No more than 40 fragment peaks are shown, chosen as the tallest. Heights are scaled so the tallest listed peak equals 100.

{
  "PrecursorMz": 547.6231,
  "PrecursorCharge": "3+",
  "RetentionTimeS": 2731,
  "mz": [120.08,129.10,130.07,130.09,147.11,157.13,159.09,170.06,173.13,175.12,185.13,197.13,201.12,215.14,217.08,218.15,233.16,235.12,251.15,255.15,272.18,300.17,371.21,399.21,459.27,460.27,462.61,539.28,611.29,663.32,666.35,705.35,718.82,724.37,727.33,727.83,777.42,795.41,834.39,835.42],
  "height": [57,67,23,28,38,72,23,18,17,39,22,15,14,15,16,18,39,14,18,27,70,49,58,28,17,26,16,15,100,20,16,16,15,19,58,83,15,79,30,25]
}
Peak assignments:
* 120.08 = imm(F)
* 129.10 = y1-H2O
* 130.09 = y1-NH3
* 147.11 = y1
* 201.12 = y2-NH3
* 218.15 = y2
* 460.27 = y4
* 835.42 = y7
Candidate sequences:
- TPHLAGTQNNFELAK (strong, 85%)
Mods: none; Elemental formula: C72H113N21O23; Calculated monoisotopic mass: 1639.8318 Da; Mass error: +9.5 ppm; Intensity explained: 20%; Backbone bonds with an ion: 4 of 14; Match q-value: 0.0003; Protein match: Glutamate carboxypeptidase 2 (Folh1, O35409); Location: 82-96; Precursor neutral mass: 1639.847 Da; Residues the ladder does not order: T1-Q8, N9-F11, E12-L13

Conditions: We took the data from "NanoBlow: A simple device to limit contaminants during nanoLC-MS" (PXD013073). The material is from Mus musculus. Recorded for this sample: material: brain tryptic digest; dose: 100 ng peptide injected. Proteins were digested with trypsin. Instrument: Q Exactive, HCD.